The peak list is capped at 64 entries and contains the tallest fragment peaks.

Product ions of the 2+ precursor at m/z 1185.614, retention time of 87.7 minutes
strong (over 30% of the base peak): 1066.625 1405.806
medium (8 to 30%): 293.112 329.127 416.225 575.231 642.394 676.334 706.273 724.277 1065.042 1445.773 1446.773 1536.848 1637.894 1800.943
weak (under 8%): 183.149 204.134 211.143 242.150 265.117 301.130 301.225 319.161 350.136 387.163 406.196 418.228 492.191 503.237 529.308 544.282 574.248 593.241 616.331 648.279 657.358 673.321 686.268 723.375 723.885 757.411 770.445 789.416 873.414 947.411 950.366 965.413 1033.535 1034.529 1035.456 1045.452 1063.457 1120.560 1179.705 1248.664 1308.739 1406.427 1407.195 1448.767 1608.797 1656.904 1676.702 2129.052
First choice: LQPGC(pam)YTMPEIPVIDLLPGSR (prob. 70%) or something else (prob. 30%)
Peak identities:
y4 416.225
y5 529.308
y6 642.394
y7 757.411
y10 1066.625
y11 1179.705
y12 1308.739
y13 1405.806
y14 1536.848
y15 1637.894
y16 1800.943
y19 2129.052
y19^2 1065.042
b2 242.150
b8 965.413
y20-17^2 1120.560
b8-18 947.411
b9-17 1045.452
IP-28 internal 183.149
IP internal 211.143
YT internal 265.117
PGC(pam) internal 329.127
PGC(pam)Y internal 492.191
PGC(pam)YT internal 593.241
PGC(pam)YTM internal 724.277

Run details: This sample is of Segatella baroniae B14 origin. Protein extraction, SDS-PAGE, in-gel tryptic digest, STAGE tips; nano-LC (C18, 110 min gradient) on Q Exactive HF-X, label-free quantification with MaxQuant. Sample conditions: strain: B14; material: cells; medium: M2-B. The protein sample was treated with trypsin for digestion. The technique used to fragment the peptides was HCD.